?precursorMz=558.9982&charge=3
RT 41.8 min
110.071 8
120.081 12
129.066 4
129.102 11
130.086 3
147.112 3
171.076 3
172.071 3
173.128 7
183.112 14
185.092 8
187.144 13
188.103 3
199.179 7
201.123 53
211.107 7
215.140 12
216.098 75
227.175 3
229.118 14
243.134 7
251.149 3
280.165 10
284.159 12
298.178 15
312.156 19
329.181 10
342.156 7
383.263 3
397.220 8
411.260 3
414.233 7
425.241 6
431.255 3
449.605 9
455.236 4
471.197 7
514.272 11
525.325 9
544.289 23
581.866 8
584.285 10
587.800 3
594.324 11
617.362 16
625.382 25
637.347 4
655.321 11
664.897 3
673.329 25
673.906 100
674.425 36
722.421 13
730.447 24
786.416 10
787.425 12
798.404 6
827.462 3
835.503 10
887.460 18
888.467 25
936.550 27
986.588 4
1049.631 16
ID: TINPSIITLKYGNLK [0.99]
Formula: C77H131N19O22; Theoretical neutral mass: 1673.9716 Da; Explained intensity: 40%
Ion assignments:
110.071 8 [?]
120.081 12 [?]
129.066 4 [?]
129.102 11 [y1-H2O]
130.086 3 [y1-NH3]
147.112 3 [y1]
171.076 3 [?]
172.071 3 [?]
173.128 7 [?]
183.112 14 [?]
185.092 8 [?]
187.144 13 [a2]
188.103 3 [?]
199.179 7 [?]
201.123 53 [?]
211.107 7 [?]
215.140 12 [b2]
216.098 75 [?]
227.175 3 [?]
229.118 14 [?]
243.134 7 [?]
251.149 3 [?]
280.165 10 [internal PSI-H2O]
284.159 12 [?]
298.178 15 [internal PSI]
312.156 19 [b3-NH3]
329.181 10 [b3]
342.156 7 [?]
383.263 3 [?]
397.220 8 [?]
411.260 3 [internal PSII]
414.233 7 [y4-NH3]
425.241 6 [?]
431.255 3 [y4]
449.605 9 [y12^3+]
455.236 4 [?]
471.197 7 [?]
514.272 11 [?]
525.325 9 [y9^2+]
544.289 23 [?]
581.866 8 [y10^2+]
584.285 10 [?]
587.800 3 [?]
594.324 11 [y5]
617.362 16 [?]
625.382 25 [y11^2+]
637.347 4 [?]
655.321 11 [?]
664.897 3 [y12-H2O^2+]
673.329 25 [?]
673.906 100 [y12^2+]
674.425 36 [?]
722.421 13 [y6]
730.447 24 [?]
786.416 10 [?]
787.425 12 [?]
798.404 6 [?]
827.462 3 [?]
835.503 10 [y7]
887.460 18 [?]
888.467 25 [?]
936.550 27 [y8]
986.588 4 [?]
1049.631 16 [y9]

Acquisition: Sample details: run type: standard; material: synthetic tryptic peptide pool. MS/MS on Orbitrap Fusion ETD, fragmentation by HCD. The sample consists of synthetic peptides.